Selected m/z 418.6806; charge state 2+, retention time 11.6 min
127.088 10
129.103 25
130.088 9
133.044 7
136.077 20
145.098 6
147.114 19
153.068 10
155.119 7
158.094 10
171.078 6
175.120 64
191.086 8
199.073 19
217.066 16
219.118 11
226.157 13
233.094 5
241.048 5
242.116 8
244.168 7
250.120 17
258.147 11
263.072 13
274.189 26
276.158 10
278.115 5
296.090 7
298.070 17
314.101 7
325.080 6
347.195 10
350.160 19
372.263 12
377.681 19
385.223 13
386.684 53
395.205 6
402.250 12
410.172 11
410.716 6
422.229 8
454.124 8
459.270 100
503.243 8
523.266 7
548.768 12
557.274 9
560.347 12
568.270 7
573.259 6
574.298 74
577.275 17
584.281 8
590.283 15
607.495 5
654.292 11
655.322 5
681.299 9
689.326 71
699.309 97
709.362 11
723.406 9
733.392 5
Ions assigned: 175.120 [y1 +R]; 274.189 [y2 +V]; 402.250 [y3 +Q]; 459.270 [y4 +G]; 574.298 [y5 +D]; 689.326 [y6 +D]; 263.072 [b2 +M[Oxidation]D]; 158.094 [y1-NH3]; 385.223 [y3-NH3]; 557.274 [y5-NH3]; 199.073 [b2-CH4SO]; 314.101 [b3-CH4SO]; 386.684 [precursor-CH4SO 2+]; 410.172 [precursor-NH3 2+]
Peptide: M[Oxidation]DDGQVR
Assignment confidence: confident
Modifications: oxidation on M1 | Elemental formula: C31H53N11O14S | Calculated monoisotopic mass: 835.3494 Da | Intensity explained: 45% | Bonds covered: 6 of 6 | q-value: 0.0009 | Source protein: Single-stranded DNA-binding protein, mitochondrial (LOC113508427, A0A7E5X262) | Residues: 120-126 | Taxon: Trichoplusia ni | Stretches of unproven order: none

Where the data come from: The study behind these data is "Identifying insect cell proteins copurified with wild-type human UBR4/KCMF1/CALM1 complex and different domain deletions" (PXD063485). Species of origin: Trichoplusia ni. Sample conditions: strain: High Five cells; material: purified recombinant human UBR4/KCMF1/CALM1 complex with copurified insect proteins; extract: HisTrap affinity and size-exclusion purification. The enzyme used for digestion was trypsin. Instrument: Orbitrap Exploris 480, HCD.